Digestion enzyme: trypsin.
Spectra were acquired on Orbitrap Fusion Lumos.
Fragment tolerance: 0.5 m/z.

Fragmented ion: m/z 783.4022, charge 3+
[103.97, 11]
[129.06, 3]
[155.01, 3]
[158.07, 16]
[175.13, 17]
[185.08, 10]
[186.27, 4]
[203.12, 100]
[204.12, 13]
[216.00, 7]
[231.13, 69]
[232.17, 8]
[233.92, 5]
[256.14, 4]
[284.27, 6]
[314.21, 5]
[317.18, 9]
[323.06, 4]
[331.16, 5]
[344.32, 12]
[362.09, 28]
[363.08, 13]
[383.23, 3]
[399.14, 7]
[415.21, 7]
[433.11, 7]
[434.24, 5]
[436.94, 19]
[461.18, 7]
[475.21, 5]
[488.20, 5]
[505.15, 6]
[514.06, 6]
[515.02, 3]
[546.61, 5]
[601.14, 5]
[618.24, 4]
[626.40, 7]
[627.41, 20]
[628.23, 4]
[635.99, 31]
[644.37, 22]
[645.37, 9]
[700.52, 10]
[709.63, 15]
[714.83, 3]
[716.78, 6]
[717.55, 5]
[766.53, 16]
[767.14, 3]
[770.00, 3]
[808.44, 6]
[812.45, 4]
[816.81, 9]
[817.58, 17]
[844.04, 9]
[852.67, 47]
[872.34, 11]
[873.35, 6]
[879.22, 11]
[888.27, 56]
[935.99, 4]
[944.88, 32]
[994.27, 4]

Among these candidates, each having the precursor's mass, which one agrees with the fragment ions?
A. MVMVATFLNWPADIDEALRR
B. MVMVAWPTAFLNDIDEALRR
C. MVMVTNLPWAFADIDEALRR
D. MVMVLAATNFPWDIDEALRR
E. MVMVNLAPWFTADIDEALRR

The answer is D. A count of matched b and y ions gives 12 for A, 14 for B, 12 for C, 20 for D and 12 for E.

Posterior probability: 0.99
Peak labels:
  203.12 a2
  231.13 b2
  888.27 y15++
  852.67 y14++
  944.88 y16++
  635.99 y10++
  362.09 b3
  644.37 y5
  436.94 y7++
  175.13 y1
  158.07 y1-NH3
  766.53 y12++
  709.63 y11++
  103.97 M immonium
  700.52 y11-H2O++
  816.81 y13++
  844.04 b15-H2O++ or y14-NH3++
  461.18 b4
  626.40 y5-H2O
  331.16 y2
  314.21 y2-NH3
  994.27 y17++